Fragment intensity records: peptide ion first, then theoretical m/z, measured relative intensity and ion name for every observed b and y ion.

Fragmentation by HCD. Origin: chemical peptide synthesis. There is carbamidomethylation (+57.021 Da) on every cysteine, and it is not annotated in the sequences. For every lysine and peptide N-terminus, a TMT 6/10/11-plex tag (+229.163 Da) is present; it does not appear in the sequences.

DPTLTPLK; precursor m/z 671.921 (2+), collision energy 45
345.197|100 [b1]
376.276|44 [y1]
442.250|4 [b2]
489.360|6 [y2]
543.298|14 [b3]
586.413|41 [y3]
656.382|10 [b4]
687.460|8 [y4]
757.429|6 [b5]
800.544|2 [y5]
998.645|4 [y7]

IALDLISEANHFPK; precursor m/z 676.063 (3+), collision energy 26
343.254|4 [b1]
376.276|6 [y1]
379.232|17 [y4++]
414.291|1 [b2]
436.253|7 [y5++]
471.772|11 [y6++]
473.328|100 [y2]
527.375|1 [b3]
536.293|3 [y7++]
579.809|6 [y8++]
620.397|38 [y3]
636.351|2 [y9++]
642.402|10 [b4]
692.893|11 [y10++]
703.896|76 [b11++]
750.406|2 [y11++]
755.486|7 [b5]
757.456|9 [y4]
777.430|83 [b12++]
806.948|2 [y12++]
825.956|2 [b13++]
842.467|6 [y13++]
868.570|8 [b6]
871.499|5 [y5]
942.536|2 [y6]
955.603|3 [b7]
1084.645|5 [b8]
1155.682|6 [b9]
1158.610|1 [y8]
1269.725|12 [b10]
1271.695|1 [y9]

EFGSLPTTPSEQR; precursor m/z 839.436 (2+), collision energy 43
175.119|57 [y1]
303.178|53 [y2]
359.213|80 [b1]
432.220|6 [y3]
506.281|21 [b2]
563.303|42 [b3]
616.305|32 [y5]
650.335|100 [b4]
763.419|69 [b5]
860.472|5 [b6]
915.453|28 [y8]
1028.537|5 [y9]
1319.659|12 [y12]

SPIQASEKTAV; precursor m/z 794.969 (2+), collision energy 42
317.202|100 [b1]
527.339|28 [b3]
647.429|25 [y4]
650.387|6 [b8++]
655.398|36 [b4]
700.911|9 [b9++]
726.435|20 [b5]
776.472|11 [y5]
813.467|11 [b6]
863.504|31 [y6]
934.541|22 [y7]
942.509|16 [b7]
1062.599|17 [y8]
1175.683|6 [y9]
1272.736|19 [y10]

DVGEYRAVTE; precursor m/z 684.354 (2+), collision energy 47
148.060|11 [y1]
249.108|14 [y2]
345.197|56 [b1]
444.266|20 [b2]
475.251|11 [b6++]
501.287|38 [b3]
575.315|3 [y5]
630.330|100 [b4]
738.378|26 [y6]
793.393|22 [b5]
924.442|7 [y8]
1020.531|2 [b7]
1023.511|28 [y9]

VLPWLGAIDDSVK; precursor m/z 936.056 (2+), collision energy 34
329.239|62 [b1]
376.276|24 [y1]
442.323|100 [b2]
475.344|4 [y2]
539.375|3 [b3]
562.376|28 [y3]
677.403|17 [y4]
715.398|8 [y11++]
725.455|12 [b4]
771.940|7 [y12++]
792.430|11 [y5]
838.539|13 [b5]
895.560|4 [b6]
905.514|7 [y6]
966.597|4 [b7]
976.551|5 [y7]
1033.573|20 [y8]
1079.682|2 [b8]
1146.657|8 [y9]
1194.708|3 [b9]
1309.735|4 [b10]
1332.736|2 [y10]
1396.767|1 [b11]
1429.789|24 [y11]
1542.873|4 [y12]

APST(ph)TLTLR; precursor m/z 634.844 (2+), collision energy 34
175.119|43 [y1]
288.203|10 [y2]
301.207|100 [b1]
389.251|15 [y3]
398.260|3 [b2]
485.292|6 [b3]
502.335|7 [y4]
603.382|35 [y5]
968.481|6 [y8]
1094.570|1 [b8]

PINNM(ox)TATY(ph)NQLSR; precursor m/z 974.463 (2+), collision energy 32
175.119|66 [y1]
262.151|43 [y2]
327.223|8 [b1]
375.235|24 [y3]
440.307|100 [b2]
503.294|18 [y4]
554.350|55 [b3]
617.337|15 [y5]
668.393|48 [b4]
815.428|15 [b5]
860.366|21 [y6]
916.476|39 [b6]
961.414|20 [y7]
987.513|23 [b7]
1032.451|45 [y8]
1133.499|28 [y9]
1394.577|8 [y11]
1445.633|19 [b10]
1508.620|13 [y12]
1773.808|10 [b13]

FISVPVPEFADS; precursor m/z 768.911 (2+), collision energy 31
221.077|5 [y2]
292.114|1 [y3]
377.239|5 [b1]
439.182|4 [y4]
490.323|8 [b2]
577.355|19 [b3]
665.278|28 [y6]
676.423|70 [b4]
773.476|10 [b5]
861.399|3 [y8]
872.544|100 [b6]
1098.640|15 [b8]
1245.708|2 [b9]